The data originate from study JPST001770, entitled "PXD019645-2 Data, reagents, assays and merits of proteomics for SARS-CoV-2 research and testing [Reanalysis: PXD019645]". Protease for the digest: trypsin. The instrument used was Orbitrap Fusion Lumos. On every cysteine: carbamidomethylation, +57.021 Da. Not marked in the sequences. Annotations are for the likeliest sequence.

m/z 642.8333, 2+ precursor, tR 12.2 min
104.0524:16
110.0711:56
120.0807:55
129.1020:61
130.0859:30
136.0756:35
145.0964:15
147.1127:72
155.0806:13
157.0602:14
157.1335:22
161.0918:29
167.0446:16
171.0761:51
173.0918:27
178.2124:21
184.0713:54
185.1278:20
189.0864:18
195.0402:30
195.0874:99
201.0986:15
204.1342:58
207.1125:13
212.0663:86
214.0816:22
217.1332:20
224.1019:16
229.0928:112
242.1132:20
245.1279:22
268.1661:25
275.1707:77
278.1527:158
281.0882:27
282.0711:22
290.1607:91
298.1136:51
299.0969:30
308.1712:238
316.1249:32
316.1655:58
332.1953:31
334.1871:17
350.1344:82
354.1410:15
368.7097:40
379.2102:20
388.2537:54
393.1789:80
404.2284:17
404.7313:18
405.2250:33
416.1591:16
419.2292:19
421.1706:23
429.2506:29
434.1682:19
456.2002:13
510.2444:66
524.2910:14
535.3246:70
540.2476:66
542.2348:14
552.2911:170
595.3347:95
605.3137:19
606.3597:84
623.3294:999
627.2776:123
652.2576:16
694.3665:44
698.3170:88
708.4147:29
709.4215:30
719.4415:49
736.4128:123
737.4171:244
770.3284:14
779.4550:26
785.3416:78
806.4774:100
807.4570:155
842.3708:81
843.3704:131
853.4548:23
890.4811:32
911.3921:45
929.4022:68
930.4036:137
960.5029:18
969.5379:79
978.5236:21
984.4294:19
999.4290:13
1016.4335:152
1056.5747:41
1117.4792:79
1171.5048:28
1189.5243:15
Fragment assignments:
- y1 +K, 147.1127
- y2 +G, 204.1342
- y3 +A, 275.1707
- y4 +L, 388.2537
- y5 +F, 535.3246
- y6 +A, 606.3597
- y7 +L, 719.4415
- y8 +S, 806.4774
- y9 +Y, 969.5379
- y10 +S, 1056.5747
- b2 +NN, 229.0928
- b3 +S, 316.1249
- y1-H2O, 129.1020
- y1-NH3, 130.0859
- b2-NH3, 212.0663
- b3-H2O, 298.1136
- b3-NH3, 299.0969
- a2, 201.0986
- F immonium, 120.0807
- Y immonium, 136.0756
Potential peptides:
1) NNSYSLAFLAGK - 99%
Share of listed intensity explained: 19%
Bond coverage: 10 of 11